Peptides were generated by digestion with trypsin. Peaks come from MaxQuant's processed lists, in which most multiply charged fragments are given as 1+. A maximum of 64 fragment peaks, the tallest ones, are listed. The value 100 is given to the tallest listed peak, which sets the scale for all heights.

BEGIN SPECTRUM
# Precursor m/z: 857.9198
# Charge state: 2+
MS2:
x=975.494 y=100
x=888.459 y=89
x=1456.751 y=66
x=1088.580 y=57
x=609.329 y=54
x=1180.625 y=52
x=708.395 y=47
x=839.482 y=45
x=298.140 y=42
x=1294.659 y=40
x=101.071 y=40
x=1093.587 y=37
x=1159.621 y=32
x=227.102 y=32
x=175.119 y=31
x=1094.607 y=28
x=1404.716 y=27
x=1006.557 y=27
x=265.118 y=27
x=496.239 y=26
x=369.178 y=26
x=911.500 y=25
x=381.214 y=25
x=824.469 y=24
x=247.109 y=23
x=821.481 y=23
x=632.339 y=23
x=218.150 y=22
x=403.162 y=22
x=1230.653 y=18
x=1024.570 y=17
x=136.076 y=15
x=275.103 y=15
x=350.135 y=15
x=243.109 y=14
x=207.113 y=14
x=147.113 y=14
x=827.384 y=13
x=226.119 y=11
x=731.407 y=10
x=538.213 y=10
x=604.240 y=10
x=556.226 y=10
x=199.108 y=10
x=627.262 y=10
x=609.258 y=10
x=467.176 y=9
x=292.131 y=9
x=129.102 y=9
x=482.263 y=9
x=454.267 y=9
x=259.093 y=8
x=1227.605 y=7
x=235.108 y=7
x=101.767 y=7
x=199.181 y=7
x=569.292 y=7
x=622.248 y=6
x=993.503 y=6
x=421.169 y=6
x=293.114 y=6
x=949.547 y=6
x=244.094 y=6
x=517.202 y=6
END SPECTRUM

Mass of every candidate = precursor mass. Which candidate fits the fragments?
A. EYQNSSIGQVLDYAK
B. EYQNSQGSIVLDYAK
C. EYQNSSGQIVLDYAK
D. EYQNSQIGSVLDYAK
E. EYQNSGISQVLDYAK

Answer: C (EYQNSSGQIVLDYAK).

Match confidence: 99%
Annotated peaks:
609.329	y5
1180.625	y11
708.395	y6
1294.659	y12
101.071	imm(Q)
1093.587	y10
1404.716	y13-H2O
1006.557	y9
265.118	a2
496.239	y4
381.214	y3
821.481	y7
218.150	y2
403.162	b3-H2O
136.076	imm(Y)
275.103	b2-H2O
350.135	internal DYA
147.113	y1
604.240	b5-H2O
129.102	y1-H2O
622.248	b5
421.169	b3
293.114	b2
949.547	y8
517.202	b4-H2O